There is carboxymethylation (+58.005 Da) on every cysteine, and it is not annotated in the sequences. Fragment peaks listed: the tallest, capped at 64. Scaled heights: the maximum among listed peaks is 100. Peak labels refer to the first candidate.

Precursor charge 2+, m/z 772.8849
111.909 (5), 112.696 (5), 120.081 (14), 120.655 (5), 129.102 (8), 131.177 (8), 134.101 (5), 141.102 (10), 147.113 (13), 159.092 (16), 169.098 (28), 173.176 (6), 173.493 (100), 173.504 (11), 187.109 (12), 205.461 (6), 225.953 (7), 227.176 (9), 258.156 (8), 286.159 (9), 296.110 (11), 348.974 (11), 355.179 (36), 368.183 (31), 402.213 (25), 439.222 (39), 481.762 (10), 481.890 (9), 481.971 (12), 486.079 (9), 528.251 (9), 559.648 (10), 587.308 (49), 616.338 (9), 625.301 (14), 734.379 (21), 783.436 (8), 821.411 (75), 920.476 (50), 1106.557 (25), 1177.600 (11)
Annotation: 147.113 (y1); 587.308 (y5); 734.379 (y6); 821.411 (y7); 920.476 (y8); 1106.557 (y9); 1177.600 (y10); 368.183 (b3); 439.222 (b4); 625.301 (b5); 129.102 (y1-H2O); 141.102 (PA-CO internal); 169.098 (PA internal); 187.109 (VS internal); 286.159 (WV internal); 355.179 (PAW internal); 120.081 (imm(F)); 159.092 (imm(W))
Interpretation: [Formyl]-ELPAWVSFPDVEK
Confidence in the match: 0.90
Molecular formula: C73H105N15O22
Calculated monoisotopic mass: 1543.7559 Da
Precursor error: -0.4 ppm
Explained intensity: 61%
Protein match: Extended synaptotagmin-1 (ESYT1, Q9BSJ8)
Taxon: Homo sapiens
Precursor neutral mass: 1543.755 Da

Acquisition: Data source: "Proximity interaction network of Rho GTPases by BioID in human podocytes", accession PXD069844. Species sampled: Homo sapiens. Conditions of this sample: material: immortalized podocytes, streptavidin pulldown; treatment: BioID bait Rac1; genotype: nucleotide-free mutant. Proteolytic enzyme: trypsin. The mass spectrometer used for acquisition was Orbitrap Fusion.